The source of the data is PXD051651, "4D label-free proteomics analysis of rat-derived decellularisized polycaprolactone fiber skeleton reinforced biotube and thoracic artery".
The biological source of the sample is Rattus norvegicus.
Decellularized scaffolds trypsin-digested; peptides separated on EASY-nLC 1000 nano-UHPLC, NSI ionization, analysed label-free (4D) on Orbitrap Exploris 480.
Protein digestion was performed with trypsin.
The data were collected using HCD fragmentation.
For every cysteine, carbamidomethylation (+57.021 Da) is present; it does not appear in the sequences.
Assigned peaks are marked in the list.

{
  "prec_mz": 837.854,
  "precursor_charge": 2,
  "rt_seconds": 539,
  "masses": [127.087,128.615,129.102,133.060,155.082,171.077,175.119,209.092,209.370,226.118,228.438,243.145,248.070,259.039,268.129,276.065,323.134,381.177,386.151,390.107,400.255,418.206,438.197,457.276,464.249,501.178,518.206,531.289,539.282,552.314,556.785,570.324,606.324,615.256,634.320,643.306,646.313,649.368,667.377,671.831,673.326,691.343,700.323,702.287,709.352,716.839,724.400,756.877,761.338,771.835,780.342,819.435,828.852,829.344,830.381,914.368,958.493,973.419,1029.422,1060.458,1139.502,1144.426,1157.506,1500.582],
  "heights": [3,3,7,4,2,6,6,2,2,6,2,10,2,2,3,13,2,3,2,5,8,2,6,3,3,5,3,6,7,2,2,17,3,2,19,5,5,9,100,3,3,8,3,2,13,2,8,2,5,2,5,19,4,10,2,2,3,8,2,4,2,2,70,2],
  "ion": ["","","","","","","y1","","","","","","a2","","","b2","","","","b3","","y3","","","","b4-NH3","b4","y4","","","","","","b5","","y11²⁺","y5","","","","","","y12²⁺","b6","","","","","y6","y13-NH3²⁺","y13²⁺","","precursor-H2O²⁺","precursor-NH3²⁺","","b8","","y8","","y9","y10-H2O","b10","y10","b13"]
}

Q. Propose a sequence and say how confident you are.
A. {"DCNKPSPDDDIQDR": "99%"}

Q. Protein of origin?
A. Ceruloplasmin (Cp, P13635), residues 355 to 368.